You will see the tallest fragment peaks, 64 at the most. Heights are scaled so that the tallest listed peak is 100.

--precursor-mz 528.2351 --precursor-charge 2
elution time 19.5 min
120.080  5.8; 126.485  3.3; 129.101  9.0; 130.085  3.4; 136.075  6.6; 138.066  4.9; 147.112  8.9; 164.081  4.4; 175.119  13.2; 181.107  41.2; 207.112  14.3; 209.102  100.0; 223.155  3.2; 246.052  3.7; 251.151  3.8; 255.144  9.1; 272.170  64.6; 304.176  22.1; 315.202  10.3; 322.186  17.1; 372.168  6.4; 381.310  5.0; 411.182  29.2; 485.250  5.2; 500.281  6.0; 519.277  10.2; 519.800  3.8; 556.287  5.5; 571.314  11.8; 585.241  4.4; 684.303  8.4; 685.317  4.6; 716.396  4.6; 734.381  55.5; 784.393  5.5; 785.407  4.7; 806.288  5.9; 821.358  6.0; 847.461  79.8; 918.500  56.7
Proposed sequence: SFHVDC(cam)YK
Match probability: 90%
Other possibilities: -
Modifications: carbamidomethylation on C6; Chemical formula: C47H66N12O14S; Calculated monoisotopic mass: 1054.4542 Da; Protein match: Zyxin (zyx-1, Q9U3F4); Protein positions: 556-563; Organism: Caenorhabditis elegans; Neutral mass: 1054.456 Da
Marked peaks: 147.112: y1 | 585.241: y4 | 684.303: y5 | 821.358: y6 | 411.182: y6^2 | 372.168: b3 | 129.101: y1-18 | 130.085: y1-17 | 207.112: a2 | 120.080: immonium F | 136.075: immonium Y

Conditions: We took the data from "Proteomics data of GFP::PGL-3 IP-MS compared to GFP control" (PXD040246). Sample species: Caenorhabditis elegans. Sample conditions: material: embryos; treatment: heat stress (26 °C); extract: GFP-Trap immunoprecipitation. Protein cleavage by trypsin. Acquired on Orbitrap Exploris 480 with HCD.